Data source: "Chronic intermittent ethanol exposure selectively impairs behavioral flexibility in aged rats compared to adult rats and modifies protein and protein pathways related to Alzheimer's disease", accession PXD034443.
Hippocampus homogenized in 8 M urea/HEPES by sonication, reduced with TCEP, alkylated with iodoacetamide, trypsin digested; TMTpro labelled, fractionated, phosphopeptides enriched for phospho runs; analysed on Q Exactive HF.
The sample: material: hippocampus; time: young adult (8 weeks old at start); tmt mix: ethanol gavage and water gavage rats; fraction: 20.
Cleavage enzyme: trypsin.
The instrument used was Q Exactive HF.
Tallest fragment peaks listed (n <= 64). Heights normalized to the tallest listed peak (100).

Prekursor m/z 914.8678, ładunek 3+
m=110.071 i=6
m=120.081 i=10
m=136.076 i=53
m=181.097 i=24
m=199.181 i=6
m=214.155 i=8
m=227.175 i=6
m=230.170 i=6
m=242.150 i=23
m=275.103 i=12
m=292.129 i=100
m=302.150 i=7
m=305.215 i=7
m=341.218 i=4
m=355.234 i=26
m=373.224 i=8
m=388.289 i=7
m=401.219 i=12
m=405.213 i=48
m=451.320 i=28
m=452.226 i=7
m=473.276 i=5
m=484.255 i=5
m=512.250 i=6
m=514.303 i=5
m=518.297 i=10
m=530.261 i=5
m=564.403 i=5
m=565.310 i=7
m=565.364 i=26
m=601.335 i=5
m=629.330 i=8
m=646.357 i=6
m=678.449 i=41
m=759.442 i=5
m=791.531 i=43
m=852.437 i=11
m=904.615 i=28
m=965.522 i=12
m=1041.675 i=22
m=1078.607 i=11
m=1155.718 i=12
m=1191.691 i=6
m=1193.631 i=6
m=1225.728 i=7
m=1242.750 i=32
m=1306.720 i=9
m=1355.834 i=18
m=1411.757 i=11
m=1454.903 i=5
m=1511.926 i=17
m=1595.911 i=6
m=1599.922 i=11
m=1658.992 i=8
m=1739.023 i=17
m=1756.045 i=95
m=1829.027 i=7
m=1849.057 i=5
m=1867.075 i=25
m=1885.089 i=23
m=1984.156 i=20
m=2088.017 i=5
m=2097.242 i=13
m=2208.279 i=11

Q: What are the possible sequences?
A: YQLLQLVEPFGVISNHLILNK[TMTpro] (almost certain, 99%)

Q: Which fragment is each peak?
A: 110.071: immonium H | 120.081: immonium F | 136.076: immonium Y | 199.181: internal LL-CO | 214.155: internal QL-CO | 227.175: internal LL | 242.150: internal QL | 275.103: b2-NH3 | 292.129: b2 | 302.150: internal PFG | 305.215: intact tag | 341.218: internal QLV | 355.234: internal QLL | 401.219: internal PFGV | 405.213: b3 | 451.320: y1 | 452.226: internal ISNH | 514.303: internal PFGVI | 518.297: b4 | 565.364: y2 | 601.335: internal PFGVIS | 629.330: b5-NH3 | 646.357: b5 | 678.449: y3 | 759.442: b6 | 791.531: y4 | 904.615: y5 | 1041.675: y6 | 1155.718: y7 | 1225.728: y8-NH3 | 1242.750: y8 | 1355.834: y9 | 1454.903: y10 | 1511.926: y11 | 1658.992: y12 | 1739.023: y13-NH3 | 1756.045: y13 | 1867.075: y14-H2O | 1885.089: y14 | 1984.156: y15 | 2097.242: y16 | 2208.279: y17-NH3

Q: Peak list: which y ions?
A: y1, y2, y3, y4, y5, y6, y7, y8, y9, y10, y11, y12, y13, y14, y15 and y16.

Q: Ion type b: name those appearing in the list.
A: b2, b3, b4, b5 and b6.